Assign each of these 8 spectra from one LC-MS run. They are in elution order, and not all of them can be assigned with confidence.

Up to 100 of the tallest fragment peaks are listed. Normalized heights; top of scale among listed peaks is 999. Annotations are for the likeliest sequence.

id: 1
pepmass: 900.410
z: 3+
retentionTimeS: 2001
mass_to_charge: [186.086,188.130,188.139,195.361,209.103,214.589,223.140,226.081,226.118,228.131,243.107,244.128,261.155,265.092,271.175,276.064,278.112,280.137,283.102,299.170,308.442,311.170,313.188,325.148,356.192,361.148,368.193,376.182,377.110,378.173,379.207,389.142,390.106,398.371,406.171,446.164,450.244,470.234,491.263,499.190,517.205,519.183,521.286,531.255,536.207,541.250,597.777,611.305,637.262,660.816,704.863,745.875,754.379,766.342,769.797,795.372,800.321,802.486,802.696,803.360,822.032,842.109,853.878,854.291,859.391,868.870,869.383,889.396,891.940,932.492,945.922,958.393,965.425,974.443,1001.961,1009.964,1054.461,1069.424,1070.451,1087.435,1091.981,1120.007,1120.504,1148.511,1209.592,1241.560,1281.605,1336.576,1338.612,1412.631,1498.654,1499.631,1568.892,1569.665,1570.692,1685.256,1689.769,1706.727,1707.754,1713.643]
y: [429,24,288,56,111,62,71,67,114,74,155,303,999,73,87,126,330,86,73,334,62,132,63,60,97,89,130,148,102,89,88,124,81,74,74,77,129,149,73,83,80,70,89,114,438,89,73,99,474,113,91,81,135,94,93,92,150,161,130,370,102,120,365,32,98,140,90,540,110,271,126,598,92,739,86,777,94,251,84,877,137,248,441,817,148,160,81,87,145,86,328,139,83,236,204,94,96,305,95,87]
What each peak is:
y2+	261.155
y3+	376.182
y4+	536.207
y5+	637.262
y6+	800.321
y8+	958.393
y9+	1087.435
b2+	228.131
b3+	356.192
b5+	470.234
y2-NH3+	244.128
y4-NH3+	519.183
y9-H2O+	1069.424
y16-H2O++	868.870
internal GQG	243.107
internal GGY	278.112
internal AHA	280.137
internal AGLA	313.188
internal TC(+57.02)D	377.110
internal GLAH	379.207
internal C(+57.02)DN	390.106
internal QGGY	406.171
Best candidate: (+57.02)-LGQGGYAGLAHASGMLAEGTYTC(+57.02)DNK (40%)

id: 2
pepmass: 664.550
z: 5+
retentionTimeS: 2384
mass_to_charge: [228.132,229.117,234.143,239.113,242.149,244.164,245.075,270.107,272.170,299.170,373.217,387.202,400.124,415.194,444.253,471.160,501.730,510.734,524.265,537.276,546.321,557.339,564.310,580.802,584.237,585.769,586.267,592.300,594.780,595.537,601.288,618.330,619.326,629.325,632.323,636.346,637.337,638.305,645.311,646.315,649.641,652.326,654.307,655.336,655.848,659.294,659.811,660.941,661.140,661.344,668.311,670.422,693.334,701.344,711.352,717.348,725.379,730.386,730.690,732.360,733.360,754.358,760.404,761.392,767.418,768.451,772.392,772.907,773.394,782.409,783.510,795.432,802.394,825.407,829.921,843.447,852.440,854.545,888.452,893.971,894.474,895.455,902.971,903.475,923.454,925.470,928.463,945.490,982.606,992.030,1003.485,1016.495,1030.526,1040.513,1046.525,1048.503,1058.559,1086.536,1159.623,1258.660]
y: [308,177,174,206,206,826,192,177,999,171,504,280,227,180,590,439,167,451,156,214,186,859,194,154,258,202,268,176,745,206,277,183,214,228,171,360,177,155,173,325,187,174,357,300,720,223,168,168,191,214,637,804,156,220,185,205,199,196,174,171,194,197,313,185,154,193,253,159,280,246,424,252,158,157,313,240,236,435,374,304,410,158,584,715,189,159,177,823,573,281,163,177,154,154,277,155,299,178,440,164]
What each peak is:
y2+	234.143
y6+	760.404
y7+	888.452
y8+	945.490
y9+	1058.559
y10+	1159.623
y15++	829.921
y16++	893.971
y18++	992.030
b2+	239.113
b5+	537.276
b6+	636.346
b7+	773.394
b7++	387.202
b9++	510.734
b11++	594.780
b12++	668.311
b16+++	592.300
b18+++	649.641
y8-NH3+	928.463
b6-H2O+	618.330
b6-NH3+	619.326
b9-H2O++	501.730
b11-H2O++	585.769
b11-NH3++	586.267
b12-H2O++	659.294
b12-NH3++	659.811
p-NH3^5	660.941
internal NIA	299.170
p-NH3^5 isotope	661.140
p-NH3^5 2nd isotope	661.344
y16++ isotope	894.474
Best candidate: HTNIAVHC(+57.02)SPAFPVKDGDIVTIGQC(+57.02)RPLSK via the M+1 peak (90%)
PTMs: carbamidomethylation on C8 and carbamidomethylation on C25; Chemical formula: C144H233N43O43S2; Bond coverage: 17 of 29; From protein: Small ribosomal subunit protein uS17 N-terminal domain-containing protein (PHATRDRAFT_28562, B7G2U6); Residues the ladder does not order: H1-T2, N3-A5, C8-S9, P10-A11, P13-V14, G17-D18, I19-V20, C25-L28, S29-K30

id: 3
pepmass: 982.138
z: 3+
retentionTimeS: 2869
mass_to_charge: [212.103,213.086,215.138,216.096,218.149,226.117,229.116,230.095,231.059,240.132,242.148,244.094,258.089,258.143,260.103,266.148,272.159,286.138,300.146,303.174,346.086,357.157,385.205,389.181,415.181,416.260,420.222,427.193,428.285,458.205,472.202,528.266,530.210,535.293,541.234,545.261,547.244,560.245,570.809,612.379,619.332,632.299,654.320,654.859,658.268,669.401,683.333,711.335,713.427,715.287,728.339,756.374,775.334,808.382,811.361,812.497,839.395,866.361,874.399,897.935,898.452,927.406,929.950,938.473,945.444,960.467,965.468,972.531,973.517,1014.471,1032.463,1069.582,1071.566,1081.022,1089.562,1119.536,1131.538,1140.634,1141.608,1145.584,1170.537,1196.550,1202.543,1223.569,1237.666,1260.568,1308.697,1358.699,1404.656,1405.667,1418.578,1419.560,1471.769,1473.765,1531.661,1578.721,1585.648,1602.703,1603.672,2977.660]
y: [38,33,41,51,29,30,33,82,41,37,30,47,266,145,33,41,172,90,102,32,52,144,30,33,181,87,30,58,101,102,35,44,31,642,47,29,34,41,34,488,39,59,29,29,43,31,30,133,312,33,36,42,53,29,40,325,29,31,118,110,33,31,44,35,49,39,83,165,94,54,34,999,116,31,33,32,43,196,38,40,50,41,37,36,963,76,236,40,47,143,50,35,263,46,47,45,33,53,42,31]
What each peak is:
y2+	303.174
y3+	416.260
y5+	612.379
y6+	713.427
y7+	812.497
y8+	972.531
y9+	1069.582
y9++	535.293
y10+	1140.634
y10++	570.809
y11+	1237.666
y11++	619.332
y12+	1308.697
y12++	654.859
y13+	1471.769
b4+	415.181
b5+	530.210
b6+	658.268
b7+	715.287
b8-NH3+	811.361
a3+	272.159
internal NT	216.096
internal LD	229.116
internal PC(+57.02)-CO	230.095
internal DD	231.059
internal APA	240.132
internal LQ	242.148
internal DQ	244.094
internal PC(+57.02)	258.089
internal C(+57.02)V	260.103
internal PAP	266.148
internal DDD	346.086
internal PC(+57.02)V	357.157
internal PC(+57.02)VT	458.205
Best candidate: ALDDDQGLNTGGM(+57.02)GAYAPAPC(+57.02)VTPVLQR (30%); (+57.02)-ALDDDQGLNTGGMGAYAPAPC(+57.02)VTPVLQR (10%)
The peaks do not settle the modification site.

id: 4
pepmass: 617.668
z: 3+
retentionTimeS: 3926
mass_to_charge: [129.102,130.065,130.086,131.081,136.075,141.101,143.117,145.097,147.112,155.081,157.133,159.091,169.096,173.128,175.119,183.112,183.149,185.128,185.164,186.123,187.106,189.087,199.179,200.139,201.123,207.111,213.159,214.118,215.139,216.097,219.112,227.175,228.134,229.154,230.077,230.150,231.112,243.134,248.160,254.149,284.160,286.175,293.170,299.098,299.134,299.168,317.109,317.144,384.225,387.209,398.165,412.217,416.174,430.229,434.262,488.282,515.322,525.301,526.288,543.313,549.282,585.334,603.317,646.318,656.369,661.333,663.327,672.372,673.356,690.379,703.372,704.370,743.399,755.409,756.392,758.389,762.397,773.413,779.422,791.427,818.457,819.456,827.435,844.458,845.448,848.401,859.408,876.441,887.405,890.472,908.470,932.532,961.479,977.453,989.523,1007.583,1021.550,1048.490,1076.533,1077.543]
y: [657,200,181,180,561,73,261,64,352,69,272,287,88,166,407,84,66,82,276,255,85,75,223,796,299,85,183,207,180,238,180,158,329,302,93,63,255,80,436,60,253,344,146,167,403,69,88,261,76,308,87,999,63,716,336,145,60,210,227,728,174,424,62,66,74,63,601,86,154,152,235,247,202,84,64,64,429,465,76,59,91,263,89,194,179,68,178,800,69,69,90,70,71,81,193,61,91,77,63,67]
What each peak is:
y1+	147.112
y2+	248.160
y4+	434.262
y5+	549.282
y6+	663.327
y7+	762.397
y8+	876.441
y9+	989.523
y15++	818.457
b2+	216.097
b3+	317.144
b4+	430.229
b5+	543.313
b6+	690.379
b7+	791.427
y1-H2O+	129.102
y1-NH3+	130.086
y2-H2O+	230.150
y8-NH3+	859.408
b3-H2O+	299.134
b4-H2O+	412.217
b5-H2O+	525.301
b6-H2O+	672.372
b7-H2O+	773.413
b8-H2O+	844.458
a1+	131.081
internal AI-CO	157.133
internal SV-H2O	169.096
internal VT-CO	173.128
internal VT-H2O	183.112
internal AI	185.128
internal NV-CO	186.123
internal SV	187.106
internal LL-CO	199.179
internal IN-CO	200.139
internal VT	201.123
internal NV	214.118
internal TL	215.139
internal LL	227.175
internal IN	228.134
internal ND	230.077
internal TAI	286.175
internal NDS-H2O	299.098
internal AIN	299.168
internal NDS	317.109
internal VNDS	416.174
Best candidate: (+57.02)-TGTLLFTAINVNDSVTK (60%)

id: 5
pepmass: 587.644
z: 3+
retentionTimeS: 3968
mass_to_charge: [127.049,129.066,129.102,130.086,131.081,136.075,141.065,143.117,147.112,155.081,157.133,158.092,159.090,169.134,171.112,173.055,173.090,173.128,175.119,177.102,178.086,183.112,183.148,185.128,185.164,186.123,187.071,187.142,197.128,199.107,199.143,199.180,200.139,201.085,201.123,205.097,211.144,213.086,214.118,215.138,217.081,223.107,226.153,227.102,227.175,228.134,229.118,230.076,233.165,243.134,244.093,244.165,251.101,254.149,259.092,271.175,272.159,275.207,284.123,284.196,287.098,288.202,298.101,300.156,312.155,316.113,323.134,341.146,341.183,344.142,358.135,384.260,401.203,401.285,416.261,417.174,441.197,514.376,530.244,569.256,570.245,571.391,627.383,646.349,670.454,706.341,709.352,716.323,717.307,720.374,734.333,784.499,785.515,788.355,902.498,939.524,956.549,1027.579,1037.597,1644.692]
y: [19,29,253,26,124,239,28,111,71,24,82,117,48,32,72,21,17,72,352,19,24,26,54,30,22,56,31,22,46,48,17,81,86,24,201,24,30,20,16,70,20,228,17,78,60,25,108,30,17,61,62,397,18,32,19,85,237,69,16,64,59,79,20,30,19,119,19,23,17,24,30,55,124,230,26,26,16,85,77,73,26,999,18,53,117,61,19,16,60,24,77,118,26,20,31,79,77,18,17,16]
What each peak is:
y1+	175.119
y2+	288.202
y3+	401.285
y5+	571.391
y6+	670.454
y7+	784.499
y9+	956.549
y10+	1027.579
b2+	272.159
b3+	401.203
b4+	530.244
b6+	734.333
y1-NH3+	158.092
y2-NH3+	271.175
y3-NH3+	384.260
y9-NH3+	939.524
b2-H2O+	254.149
b5-H2O+	569.256
b6-H2O+	716.323
a1+	131.081
a2+	244.165
a6+	706.341
internal AG	129.066
internal GI-CO	143.117
internal GI	171.112
internal GD	173.055
internal GF-CO	177.102
internal NV-CO	186.123
internal EG	187.071
internal IL-CO	199.180
internal GF	205.097
internal NV	214.118
internal LE-CO	215.138
internal IL	227.175
internal DN	230.076
internal LE	243.134
internal AGD	244.093
internal EE	259.092
internal GIL	284.196
internal GDN	287.098
internal EEG-H2O	298.101
internal EEG	316.113
internal AGDN	358.135
Best candidate: (+57.02)-TLEEGFAGDNVGILLR (65%)

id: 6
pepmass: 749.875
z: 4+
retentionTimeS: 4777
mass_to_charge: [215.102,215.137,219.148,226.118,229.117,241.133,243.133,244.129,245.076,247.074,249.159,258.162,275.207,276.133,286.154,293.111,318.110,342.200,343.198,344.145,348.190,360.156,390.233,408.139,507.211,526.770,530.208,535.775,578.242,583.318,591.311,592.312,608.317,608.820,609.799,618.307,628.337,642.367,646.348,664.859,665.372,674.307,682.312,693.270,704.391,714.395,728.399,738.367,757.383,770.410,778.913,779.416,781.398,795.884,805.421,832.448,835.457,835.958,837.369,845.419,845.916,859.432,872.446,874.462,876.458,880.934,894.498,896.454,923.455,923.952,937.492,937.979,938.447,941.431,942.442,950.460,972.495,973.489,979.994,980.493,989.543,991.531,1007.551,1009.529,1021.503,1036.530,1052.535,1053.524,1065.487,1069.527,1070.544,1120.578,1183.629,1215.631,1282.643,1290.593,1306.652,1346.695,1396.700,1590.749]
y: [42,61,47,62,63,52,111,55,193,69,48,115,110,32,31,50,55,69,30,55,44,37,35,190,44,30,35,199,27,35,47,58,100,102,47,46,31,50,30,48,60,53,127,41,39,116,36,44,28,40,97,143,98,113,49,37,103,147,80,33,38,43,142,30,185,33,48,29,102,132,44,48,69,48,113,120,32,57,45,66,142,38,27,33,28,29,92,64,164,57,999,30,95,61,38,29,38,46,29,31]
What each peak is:
y5+	646.348
y7+	872.446
y8+	973.489
y9+	1070.544
y9++	535.775
y10+	1183.629
y10++	592.312
y11+	1346.695
y12++	738.367
y13+	1590.749
y13++	795.884
y14++	845.419
y15++	880.934
y16++	938.447
b2+	286.154
b5+	642.367
b6+	805.421
b7+	876.458
b8+	989.543
b9+	1120.578
b10++	618.307
b11+	1306.652
b24+++	950.460
y5-H2O+	628.337
y6-H2O+	757.383
y9-H2O+	1052.535
y9-NH3+	1053.524
y9-H2O++	526.770
y10-H2O++	583.318
y24-NH3++	1396.700
b7-NH3+	859.432
b10-NH3++	609.799
a2+	258.162
internal VD	215.102
internal VE	229.117
internal DK	244.129
internal DE	245.076
internal MD	247.074
internal EY	293.111
internal MDA	318.110
internal VDK	343.198
internal VDE	344.145
internal IYA	348.190
internal LMD	360.156
internal DEY	408.139
y14++ isotope	845.916
Best candidate: WVDKIYALMDAVDEYIPTPERDVEK via the M+1 peak (99%)
PTMs: none; Chemical formula: C136H207N31O43S; Bond coverage: 17 of 24; From protein: Elongation factor Tu, chloroplastic (tufA, A0T0K6); Residues the ladder does not order: W1-V2, D3-I5, P19-E20, R21-E24

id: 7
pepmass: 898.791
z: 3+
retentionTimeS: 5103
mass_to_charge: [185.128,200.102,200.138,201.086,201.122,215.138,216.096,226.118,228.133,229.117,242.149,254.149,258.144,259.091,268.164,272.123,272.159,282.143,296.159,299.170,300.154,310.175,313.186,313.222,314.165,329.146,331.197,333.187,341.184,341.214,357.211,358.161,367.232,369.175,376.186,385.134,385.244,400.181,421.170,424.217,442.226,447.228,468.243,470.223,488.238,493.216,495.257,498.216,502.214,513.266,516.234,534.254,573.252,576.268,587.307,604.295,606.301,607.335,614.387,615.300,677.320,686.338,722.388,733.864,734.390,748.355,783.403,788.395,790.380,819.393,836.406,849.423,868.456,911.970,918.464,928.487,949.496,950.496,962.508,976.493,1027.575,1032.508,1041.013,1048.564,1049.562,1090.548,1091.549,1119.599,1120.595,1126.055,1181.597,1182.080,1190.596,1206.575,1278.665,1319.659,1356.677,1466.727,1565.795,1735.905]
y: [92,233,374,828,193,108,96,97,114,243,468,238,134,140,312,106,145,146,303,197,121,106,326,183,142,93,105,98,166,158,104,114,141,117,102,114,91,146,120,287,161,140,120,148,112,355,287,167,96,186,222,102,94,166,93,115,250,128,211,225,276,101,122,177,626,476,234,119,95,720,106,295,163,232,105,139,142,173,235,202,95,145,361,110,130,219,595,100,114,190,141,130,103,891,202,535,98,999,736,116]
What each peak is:
y3+	333.187
y4+	493.216
y5+	606.301
y6+	734.390
y7+	849.423
y8+	962.508
y9+	1091.549
y10+	1206.575
y11+	1319.659
y12+	1466.727
y12++	733.864
y13+	1565.795
y13++	783.403
y15+	1735.905
y15++	868.456
y16++	911.970
y17++	976.493
y18++	1041.013
y19++	1090.548
y20++	1126.055
b2+	201.086
b4+	442.226
b5+	513.266
y18-NH3++	1032.508
b3-H2O+	296.159
b4-H2O+	424.217
b5-H2O+	495.257
b13-NH3+	1356.677
internal AI	185.128
internal QA	200.102
internal VE-CO	201.122
internal VE	229.117
internal IQ	242.149
internal SGI	258.144
internal EE	259.091
internal AVE-H2O	282.143
internal QAV	299.170
internal AVE	300.154
internal AIQ	313.186
internal IDK	357.211
internal VEE	358.161
internal FID	376.186
Best candidate: EAIQAVEESGIVFIDEIDKIC(+57.02)SAR via the M+2 peak (99%)
PTMs: carbamidomethylation on C21; Chemical formula: C116H190N30O41S; Bond coverage: 18 of 23; From protein: ATP-dependent protease ATPase subunit HslU (PHATR_41790, B5Y4Z9); Residues the ladder does not order: E1-A2, I3-Q4, G10-I11, S22-R24

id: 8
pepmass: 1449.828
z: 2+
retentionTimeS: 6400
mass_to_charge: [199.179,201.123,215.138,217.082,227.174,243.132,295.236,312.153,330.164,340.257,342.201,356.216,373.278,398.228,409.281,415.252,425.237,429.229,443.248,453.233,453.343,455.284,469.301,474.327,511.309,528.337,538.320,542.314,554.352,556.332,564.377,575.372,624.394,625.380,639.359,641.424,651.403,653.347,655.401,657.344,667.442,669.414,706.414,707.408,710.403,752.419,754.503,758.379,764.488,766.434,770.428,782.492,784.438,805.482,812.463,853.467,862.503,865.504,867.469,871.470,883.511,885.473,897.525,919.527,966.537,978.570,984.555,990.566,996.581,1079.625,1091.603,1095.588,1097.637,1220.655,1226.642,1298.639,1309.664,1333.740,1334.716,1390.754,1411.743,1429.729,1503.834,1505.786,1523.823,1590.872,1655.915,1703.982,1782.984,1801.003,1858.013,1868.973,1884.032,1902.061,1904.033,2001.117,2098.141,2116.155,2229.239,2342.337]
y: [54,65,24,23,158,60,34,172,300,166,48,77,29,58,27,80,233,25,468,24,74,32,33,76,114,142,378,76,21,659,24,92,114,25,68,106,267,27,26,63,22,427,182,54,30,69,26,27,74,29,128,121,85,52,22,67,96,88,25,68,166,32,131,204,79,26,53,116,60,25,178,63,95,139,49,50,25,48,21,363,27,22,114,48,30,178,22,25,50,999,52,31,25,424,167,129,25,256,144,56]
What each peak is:
y3+	373.278
y4+	474.327
y5+	575.372
y6+	706.414
y7+	805.482
y8+	862.503
y9+	919.527
y10+	990.566
y11+	1091.603
y12+	1220.655
y13+	1333.740
y14+	1390.754
y15+	1503.834
y15++	752.419
y16+	1590.872
y17+	1703.982
y18+	1801.003
y19+	1902.061
y20+	2001.117
y21+	2116.155
y22+	2229.239
y23+	2342.337
b2+	201.123
b3+	330.164
b4+	443.248
b5+	556.332
b6+	669.414
b7+	782.492
b8+	897.525
b9+	996.581
b10+	1097.637
y18-H2O+	1782.984
y19-H2O+	1884.032
y21-H2O+	2098.141
b3-H2O+	312.153
b4-H2O+	425.237
b5-H2O+	538.320
b6-H2O+	651.403
b7-H2O+	764.488
b9-H2O+	978.570
b10-H2O+	1079.625
a4+	415.252
a5+	528.337
a6+	641.424
a7+	754.503
internal LL-CO	199.179
internal TL	215.138
internal SE	217.082
internal LL	227.174
internal EL	243.132
internal LLL	340.257
internal LLD	342.201
internal ELL	356.216
internal LLLL	453.343
internal LLLD	455.284
internal ELLL	469.301
Best candidate: LSELLLLDVTPLSLGLETAGGVMTTLIK via the M+1 peak (99%)
PTMs: none; Chemical formula: C131H229N29O41S; Bond coverage: 24 of 27; From protein: Protein heat shock protein Hsp70 (HSP70A, B7FQ84); Residues the ladder does not order: L1-S2, L26-K28

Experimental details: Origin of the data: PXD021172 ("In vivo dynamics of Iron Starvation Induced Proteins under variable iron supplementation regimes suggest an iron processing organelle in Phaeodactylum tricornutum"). The sample was sourced from Phaeodactylum tricornutum. Experimental condition: material: cells. For digestion, trypsin was used. The experiment used Q Exactive Plus as its mass spectrometer.